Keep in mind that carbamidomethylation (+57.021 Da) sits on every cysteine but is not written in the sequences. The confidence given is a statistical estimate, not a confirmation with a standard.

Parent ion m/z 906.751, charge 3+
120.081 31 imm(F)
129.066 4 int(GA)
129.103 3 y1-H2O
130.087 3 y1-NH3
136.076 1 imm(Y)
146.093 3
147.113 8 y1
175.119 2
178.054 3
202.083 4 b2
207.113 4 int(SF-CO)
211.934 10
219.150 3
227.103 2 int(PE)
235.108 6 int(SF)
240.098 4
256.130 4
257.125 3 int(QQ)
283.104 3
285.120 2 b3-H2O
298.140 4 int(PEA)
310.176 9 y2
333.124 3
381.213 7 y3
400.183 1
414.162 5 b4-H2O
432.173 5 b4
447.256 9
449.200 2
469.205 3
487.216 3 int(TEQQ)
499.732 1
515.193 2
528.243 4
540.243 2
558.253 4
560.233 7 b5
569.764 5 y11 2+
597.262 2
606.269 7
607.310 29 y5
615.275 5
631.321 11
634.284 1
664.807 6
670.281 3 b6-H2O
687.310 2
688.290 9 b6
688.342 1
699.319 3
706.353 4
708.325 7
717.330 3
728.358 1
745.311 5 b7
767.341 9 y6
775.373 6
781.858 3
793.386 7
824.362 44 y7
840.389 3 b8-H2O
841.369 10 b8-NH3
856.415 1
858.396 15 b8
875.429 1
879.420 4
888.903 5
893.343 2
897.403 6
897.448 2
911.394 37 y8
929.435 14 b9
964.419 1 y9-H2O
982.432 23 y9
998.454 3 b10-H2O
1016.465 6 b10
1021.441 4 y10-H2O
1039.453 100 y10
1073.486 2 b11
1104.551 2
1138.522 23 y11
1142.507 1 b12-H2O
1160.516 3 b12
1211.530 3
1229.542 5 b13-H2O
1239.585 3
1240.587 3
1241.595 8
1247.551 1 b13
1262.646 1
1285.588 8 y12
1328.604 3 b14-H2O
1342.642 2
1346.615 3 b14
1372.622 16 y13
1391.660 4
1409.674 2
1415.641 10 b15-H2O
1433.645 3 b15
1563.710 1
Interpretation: NSTEQQGLASGSSVSFVGASGCPEAYK
Estimated probability: 0.99
PTMs: only the fixed ones
Monoisotopic mass: 2717.2239 Da
Bonds covered: 23 of 26
Protein match: AT-rich interactive domain-containing protein 5A (ARID5A, Q03989)
Position in protein: 214-240
Organism: Homo sapiens
Residues the ladder does not order: N1-S2, T3-E4, P23-E24

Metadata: Organism(s): Homo sapiens. Sample details: strain: U2OS; material: cells; method: Q Exactive HF; fraction: F3. The proteins had been digested by trypsin. Ion dissociation was performed by HCD.